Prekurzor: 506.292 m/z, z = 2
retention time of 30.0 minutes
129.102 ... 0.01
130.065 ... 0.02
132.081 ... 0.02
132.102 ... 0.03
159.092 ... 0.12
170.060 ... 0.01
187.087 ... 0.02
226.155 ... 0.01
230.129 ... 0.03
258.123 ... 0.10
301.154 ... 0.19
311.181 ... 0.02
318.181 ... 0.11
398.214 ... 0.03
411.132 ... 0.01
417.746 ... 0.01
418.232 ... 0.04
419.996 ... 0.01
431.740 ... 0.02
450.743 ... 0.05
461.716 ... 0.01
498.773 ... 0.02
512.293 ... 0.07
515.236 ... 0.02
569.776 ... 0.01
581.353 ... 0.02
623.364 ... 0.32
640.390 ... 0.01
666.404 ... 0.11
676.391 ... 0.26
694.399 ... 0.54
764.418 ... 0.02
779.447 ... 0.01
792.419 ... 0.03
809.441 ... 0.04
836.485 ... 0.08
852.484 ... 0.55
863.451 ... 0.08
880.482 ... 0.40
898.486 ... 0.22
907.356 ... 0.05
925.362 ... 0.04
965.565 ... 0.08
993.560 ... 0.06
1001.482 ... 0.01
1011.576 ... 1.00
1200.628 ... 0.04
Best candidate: GPRSPKAWL, probability 99%
PTMs: none
Chemical formula: C47H74N14O11
Monoisotopic mass: 1010.5661 Da
Explained intensity: 72%
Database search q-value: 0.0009
From protein: Coiled-coil domain-containing protein 71 (CCDC71, Q8IV32)
Location: 408-416
Protein's organism: Homo sapiens
Residues the ladder does not order: G1-R3, P5-K6
Ion assignments: prec 1011.576, a8 852.484, b7 694.399, b8 880.482, b6 623.364, b7-H2O 676.391, imm. W 159.092, a7 666.404, y2 318.181, b8-NH3 863.451, b4 398.214, y1 132.102, b3 311.181, b8-H2O++ 431.740

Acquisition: Organism of origin: Homo sapiens. Recorded for this sample: strain: C1R.B*07:02; material: B-lymphoblastoid cells; genotype: transfected with HLA-B*07:02; treatment: uninfected; extract: HLA class I peptides immunopurified with W6/32 antibody; fraction: pool 8. Protease digestion: not performed. Tandem mass spectra were obtained on Q Exactive.